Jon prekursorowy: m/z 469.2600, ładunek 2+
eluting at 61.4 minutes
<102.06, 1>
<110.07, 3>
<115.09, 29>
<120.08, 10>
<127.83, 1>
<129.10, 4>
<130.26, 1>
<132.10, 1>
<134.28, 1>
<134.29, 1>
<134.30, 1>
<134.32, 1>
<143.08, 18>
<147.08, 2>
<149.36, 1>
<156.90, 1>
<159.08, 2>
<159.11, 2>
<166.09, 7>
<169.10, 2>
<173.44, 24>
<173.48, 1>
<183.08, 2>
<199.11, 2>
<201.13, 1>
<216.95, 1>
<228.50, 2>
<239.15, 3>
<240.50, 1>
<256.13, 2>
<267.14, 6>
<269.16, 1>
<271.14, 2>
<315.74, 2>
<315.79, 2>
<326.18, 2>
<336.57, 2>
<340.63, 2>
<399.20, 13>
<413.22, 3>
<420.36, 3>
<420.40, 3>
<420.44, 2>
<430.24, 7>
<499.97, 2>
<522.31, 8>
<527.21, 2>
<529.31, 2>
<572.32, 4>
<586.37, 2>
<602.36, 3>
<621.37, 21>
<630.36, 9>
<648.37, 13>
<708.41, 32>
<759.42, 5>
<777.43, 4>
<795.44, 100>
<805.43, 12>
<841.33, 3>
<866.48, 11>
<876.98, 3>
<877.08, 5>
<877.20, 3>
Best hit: AASSVRVTF - very strong, 99%
Elemental formula: C41H68N12O13; Theoretical neutral mass: 936.5029 Da; Precursor error: +2.7 ppm; Bonds covered: 8 of 8; Protein's organism: Homo sapiens; Observed mass: 936.505 Da
Fragment annotation: 115.09 (a2), 120.08 (imm F), 143.08 (b2), 159.08 (internal-AS), 166.09 (y1), 201.13 (internal-VT), 267.14 (y2), 430.24 (internal-SSVR), 522.31 (y4), 572.32 (b6), 621.37 (y5), 708.41 (y6), 777.43 (y7-H2O), 795.44 (y7), 866.48 (y8)

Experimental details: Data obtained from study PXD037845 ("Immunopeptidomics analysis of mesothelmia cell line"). The sample comes from Homo sapiens. These are peptides measured without any protease digest. The peptides were measured on Orbitrap Fusion.